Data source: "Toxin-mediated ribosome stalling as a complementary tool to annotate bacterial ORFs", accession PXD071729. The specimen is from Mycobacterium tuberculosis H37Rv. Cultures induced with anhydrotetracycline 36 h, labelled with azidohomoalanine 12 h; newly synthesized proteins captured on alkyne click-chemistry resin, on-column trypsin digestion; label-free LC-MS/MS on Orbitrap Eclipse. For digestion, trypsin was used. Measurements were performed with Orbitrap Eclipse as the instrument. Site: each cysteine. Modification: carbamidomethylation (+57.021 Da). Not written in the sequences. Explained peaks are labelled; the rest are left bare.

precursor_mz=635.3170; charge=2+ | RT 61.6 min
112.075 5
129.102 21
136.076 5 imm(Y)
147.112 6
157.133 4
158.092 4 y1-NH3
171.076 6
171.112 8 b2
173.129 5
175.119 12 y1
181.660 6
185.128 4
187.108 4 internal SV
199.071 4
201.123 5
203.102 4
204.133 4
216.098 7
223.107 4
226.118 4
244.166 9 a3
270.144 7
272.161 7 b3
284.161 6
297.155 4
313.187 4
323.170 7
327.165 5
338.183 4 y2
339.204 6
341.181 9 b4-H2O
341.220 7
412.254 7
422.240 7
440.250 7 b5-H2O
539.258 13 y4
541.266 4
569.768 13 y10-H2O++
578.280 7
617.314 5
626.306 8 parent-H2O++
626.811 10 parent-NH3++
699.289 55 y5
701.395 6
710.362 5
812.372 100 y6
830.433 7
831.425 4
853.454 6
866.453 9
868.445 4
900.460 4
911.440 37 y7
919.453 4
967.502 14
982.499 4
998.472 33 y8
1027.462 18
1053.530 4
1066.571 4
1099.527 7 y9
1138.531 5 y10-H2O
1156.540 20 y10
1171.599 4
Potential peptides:
1. LGTSVLCNSYR (confidence 99%)
Mods: only the fixed ones | Molecular formula: C53H88N16O18S | Calculated mass: 1268.6183 Da | Share of listed intensity explained: 59% | Bonds covered: 9 of 10